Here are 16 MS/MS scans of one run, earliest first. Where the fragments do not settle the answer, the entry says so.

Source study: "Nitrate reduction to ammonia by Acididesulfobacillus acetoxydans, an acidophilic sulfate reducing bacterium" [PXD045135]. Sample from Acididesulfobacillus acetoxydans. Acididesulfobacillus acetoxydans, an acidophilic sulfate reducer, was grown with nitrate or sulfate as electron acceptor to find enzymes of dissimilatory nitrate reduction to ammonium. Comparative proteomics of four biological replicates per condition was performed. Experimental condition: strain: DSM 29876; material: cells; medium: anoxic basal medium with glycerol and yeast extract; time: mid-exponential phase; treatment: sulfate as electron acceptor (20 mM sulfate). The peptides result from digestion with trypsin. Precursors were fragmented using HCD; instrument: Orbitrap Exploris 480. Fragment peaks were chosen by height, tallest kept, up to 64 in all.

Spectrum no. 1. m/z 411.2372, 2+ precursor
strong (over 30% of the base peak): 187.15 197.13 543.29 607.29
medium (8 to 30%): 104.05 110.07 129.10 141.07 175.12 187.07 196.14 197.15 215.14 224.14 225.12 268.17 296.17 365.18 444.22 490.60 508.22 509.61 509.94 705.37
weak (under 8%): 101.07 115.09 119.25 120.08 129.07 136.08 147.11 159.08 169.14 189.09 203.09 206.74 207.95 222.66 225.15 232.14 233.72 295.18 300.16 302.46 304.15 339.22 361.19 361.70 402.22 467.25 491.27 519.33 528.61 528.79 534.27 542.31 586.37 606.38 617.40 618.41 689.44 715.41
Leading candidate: unknown

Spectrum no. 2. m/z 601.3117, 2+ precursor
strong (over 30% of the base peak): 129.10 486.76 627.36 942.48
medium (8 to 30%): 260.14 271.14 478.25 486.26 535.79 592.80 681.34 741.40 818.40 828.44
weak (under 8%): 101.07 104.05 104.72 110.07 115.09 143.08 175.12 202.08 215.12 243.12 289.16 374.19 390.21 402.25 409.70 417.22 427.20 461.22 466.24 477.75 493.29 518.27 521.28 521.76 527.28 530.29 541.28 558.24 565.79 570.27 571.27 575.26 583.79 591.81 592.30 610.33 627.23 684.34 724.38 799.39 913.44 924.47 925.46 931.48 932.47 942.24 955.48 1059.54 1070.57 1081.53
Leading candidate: MKNSNPLQNR
Certainty: 0.99
PTMs: none
Share of listed intensity explained: 42%
Backbone bonds with an ion: 8 of 9
Marked peaks: Imm-Q (101.07), Imm-M (104.05), y1 (175.12), internal-NS (202.08), b2-NH3 (243.12), b2 (260.14), y2 (289.16), b3 (374.19), y3 (417.22), b4 (461.22), y9-NH3(2+) (527.28), y9(2+) (535.79), b5-NH3 (558.24), b5 (575.26), precursor-H2O(2+) (592.30), precursor-NH3(2+) (592.80), y5-NH3 (610.33), y5 (627.36), y6-NH3 (724.38), y6 (741.40), y7 (828.44), y8-H2O (924.47), y8-NH3 (925.46), y8 (942.48), y9 (1070.57)
Further peaks fit a co-eluting peptide: AAQLHYQGTGR, charge 2, m/z 601.31; its peaks: b2 (143.08), b3 (271.14), y5 (518.27), y6 (681.34), y7 (818.40), y8 (931.48), y9 (1059.54)

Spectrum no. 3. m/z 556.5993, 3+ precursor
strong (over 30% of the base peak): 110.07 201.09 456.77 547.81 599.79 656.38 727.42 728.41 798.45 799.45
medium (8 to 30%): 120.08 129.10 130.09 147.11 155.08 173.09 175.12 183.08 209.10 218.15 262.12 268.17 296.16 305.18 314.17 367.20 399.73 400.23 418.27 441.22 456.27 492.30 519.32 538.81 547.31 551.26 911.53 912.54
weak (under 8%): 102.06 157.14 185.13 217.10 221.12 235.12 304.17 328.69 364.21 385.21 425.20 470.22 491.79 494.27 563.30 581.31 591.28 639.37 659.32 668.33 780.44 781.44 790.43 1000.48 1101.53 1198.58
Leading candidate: none found
A peptide near this m/z would explain some peaks: EAIAAHTLSAK, charge 2, m/z 556.31; its peaks: y1 (147.11), b2 (201.09), y2 (218.15), b3 (314.17), y4 (418.27), y5 (519.32), y6 (656.38), y8 (798.45), y9 (911.53)

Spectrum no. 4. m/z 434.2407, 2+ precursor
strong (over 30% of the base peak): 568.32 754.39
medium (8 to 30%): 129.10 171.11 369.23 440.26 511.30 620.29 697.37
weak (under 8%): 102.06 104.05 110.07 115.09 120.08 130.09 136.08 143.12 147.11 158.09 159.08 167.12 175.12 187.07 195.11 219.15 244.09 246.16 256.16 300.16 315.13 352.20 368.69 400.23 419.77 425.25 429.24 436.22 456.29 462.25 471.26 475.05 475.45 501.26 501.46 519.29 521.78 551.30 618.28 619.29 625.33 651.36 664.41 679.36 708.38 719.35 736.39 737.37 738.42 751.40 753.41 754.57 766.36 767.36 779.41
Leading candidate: no confident match

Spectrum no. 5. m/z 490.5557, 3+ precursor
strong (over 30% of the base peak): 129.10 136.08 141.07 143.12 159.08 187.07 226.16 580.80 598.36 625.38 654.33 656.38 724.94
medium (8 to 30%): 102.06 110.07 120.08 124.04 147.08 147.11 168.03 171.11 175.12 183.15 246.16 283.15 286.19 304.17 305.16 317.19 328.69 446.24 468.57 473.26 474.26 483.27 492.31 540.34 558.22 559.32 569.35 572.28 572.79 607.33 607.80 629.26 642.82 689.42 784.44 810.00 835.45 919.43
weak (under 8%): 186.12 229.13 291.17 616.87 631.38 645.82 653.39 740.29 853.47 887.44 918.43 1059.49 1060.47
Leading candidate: none found

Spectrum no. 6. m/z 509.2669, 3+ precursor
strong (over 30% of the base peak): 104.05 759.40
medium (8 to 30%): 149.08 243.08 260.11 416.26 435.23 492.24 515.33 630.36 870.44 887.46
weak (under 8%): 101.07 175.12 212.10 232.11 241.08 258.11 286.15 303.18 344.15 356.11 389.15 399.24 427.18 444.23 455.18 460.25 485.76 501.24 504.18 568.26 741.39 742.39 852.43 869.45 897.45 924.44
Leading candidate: TYAVGFEQPEKTR
Certainty: 0.65
Next best: none of these, probability 0.35
Marked peaks: Imm-Q (101.07), y1 (175.12), b4 (435.23), y7(2+) (444.23), y5 (630.36), y6-NH3 (741.39), y7-H2O (869.45), y7-NH3 (870.44), y7 (887.46)
Further peaks fit a co-eluting peptide: MQEDVLQR, charge 2, m/z 509.76; its peaks: b2 (260.11), y2 (303.18), b3 (389.15), y3 (416.26), b4 (504.18), y4 (515.33), y6 (759.40)

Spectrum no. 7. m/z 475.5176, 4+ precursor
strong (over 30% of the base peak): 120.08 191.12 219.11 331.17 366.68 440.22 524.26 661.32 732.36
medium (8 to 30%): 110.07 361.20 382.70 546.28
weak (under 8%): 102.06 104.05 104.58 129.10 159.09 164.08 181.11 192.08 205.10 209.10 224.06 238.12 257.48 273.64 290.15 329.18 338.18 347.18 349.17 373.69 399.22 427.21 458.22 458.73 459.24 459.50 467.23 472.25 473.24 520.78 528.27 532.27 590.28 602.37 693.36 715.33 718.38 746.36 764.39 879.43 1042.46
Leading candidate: none found
A peptide near this m/z would explain some peaks: AFAHYRW, charge 2, m/z 475.74; its peaks: y1 (205.10), b2 (219.11), b3 (290.15), y2 (361.20), b4 (427.21), y3 (524.26), y4 (661.32), y5 (732.36), y6 (879.43)

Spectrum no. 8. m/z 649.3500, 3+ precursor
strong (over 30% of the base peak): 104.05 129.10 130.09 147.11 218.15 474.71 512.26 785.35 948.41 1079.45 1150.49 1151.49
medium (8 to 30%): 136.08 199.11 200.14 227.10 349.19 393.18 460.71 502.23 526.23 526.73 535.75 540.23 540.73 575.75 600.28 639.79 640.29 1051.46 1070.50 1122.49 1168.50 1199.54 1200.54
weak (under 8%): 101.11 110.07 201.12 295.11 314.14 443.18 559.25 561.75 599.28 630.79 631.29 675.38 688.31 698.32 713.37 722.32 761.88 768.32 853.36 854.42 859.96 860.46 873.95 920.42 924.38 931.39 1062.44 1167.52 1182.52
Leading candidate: no confident match

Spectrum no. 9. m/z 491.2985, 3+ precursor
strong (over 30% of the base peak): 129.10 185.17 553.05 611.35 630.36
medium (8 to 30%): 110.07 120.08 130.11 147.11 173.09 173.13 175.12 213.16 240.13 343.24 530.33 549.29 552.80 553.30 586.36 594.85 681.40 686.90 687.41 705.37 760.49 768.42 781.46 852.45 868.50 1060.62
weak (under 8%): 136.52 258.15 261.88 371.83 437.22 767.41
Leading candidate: VLAEGELTKALTVK
Certainty: 0.90
PTMs: none
Share of listed intensity explained: 46%
Backbone bonds with an ion: 6 of 13
Marked peaks: y1-H2O (129.10), y1-H2O isotope (130.11), y1 (147.11), a2 (185.17), b2 (213.16), internal-LTK (343.24), y10(2+) (530.33), y11(2+) (594.85), y12(2+) (630.36), y13(2+) (686.90), y13(2+) isotope (687.41), y7 (760.49)

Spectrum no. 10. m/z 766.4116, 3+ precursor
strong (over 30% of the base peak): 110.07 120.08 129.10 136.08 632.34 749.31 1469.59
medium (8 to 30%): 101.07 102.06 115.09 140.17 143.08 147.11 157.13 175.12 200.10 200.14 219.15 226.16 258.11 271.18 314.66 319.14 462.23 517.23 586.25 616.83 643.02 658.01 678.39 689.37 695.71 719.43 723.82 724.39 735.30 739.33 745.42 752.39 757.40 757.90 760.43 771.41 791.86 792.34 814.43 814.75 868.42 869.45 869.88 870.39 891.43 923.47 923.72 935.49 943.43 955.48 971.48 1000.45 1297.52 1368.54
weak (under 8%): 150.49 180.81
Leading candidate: no peptide assigned

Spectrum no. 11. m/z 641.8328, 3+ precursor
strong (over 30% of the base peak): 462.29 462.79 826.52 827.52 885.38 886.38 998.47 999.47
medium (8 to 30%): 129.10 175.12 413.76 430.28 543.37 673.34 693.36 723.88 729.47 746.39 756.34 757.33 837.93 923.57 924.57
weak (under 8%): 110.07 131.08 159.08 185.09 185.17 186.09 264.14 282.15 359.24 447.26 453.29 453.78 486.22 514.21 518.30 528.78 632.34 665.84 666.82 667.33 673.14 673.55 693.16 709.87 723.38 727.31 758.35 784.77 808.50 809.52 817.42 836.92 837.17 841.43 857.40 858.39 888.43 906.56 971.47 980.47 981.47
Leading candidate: no peptide assigned
A peptide near this m/z would explain some peaks: SASMHELELPPSVLAIAR, charge 3, m/z 641.02; its peaks: b2 (159.08), y1 (175.12), y4 (430.28), b5 (514.21), y5 (543.37), b7 (756.34), y8 (826.52), b8 (885.38), y9 (923.57), b9 (998.47)

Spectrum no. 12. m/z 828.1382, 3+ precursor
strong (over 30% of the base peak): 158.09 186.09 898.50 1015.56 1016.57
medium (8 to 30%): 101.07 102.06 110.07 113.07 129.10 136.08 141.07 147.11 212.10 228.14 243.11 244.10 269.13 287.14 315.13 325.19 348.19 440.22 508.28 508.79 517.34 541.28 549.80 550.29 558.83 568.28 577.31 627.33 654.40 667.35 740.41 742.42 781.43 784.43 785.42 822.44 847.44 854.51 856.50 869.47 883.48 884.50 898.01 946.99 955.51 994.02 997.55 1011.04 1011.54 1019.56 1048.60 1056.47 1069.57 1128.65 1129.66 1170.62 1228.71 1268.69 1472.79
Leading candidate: TRLELLQPTQADSPIGKFLAQR
Certainty: 0.60
Next best: none of these, probability 0.40
Marked peaks: Imm-Q (101.07), Imm-E (102.06), y1-NH3 (158.09), y10(2+) (558.83), y20(3+) (742.42), b7 (854.51)
Further peaks fit a co-eluting peptide: NATVDKLLNEAVQNPNLDQVIPTYHKIEK, charge 4, m/z 826.95; its peaks: y1 (147.11), b2 (186.09), b3 (287.14), y4 (517.34), y5 (654.40), y8 (1015.56), b12 (1268.69)

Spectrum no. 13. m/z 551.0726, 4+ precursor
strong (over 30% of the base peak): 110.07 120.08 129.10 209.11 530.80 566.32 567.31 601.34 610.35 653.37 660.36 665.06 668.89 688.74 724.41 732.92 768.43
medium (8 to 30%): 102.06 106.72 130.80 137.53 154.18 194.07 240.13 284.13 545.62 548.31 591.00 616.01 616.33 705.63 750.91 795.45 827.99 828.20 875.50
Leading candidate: unidentified

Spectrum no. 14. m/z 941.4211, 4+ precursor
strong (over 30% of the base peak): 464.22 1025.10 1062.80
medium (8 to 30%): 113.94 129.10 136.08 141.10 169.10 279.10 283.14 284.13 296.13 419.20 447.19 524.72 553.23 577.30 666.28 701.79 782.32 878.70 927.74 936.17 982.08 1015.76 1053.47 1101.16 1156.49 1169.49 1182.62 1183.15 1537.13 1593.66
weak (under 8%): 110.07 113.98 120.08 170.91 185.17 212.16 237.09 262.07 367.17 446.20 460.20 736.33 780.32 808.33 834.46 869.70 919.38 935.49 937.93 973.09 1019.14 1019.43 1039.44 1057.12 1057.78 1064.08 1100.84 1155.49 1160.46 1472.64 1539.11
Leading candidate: unassigned

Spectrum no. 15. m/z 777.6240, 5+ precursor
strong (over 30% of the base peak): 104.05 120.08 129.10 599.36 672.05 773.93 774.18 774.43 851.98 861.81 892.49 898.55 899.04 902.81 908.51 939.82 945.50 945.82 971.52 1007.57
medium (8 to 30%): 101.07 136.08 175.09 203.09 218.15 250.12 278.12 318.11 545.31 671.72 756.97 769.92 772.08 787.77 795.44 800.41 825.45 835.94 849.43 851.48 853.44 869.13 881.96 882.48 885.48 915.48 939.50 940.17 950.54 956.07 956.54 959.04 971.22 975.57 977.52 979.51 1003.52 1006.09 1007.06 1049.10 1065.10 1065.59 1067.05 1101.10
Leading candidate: unknown

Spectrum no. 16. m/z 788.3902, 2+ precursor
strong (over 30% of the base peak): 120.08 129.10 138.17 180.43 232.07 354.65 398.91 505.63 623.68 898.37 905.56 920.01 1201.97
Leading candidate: none found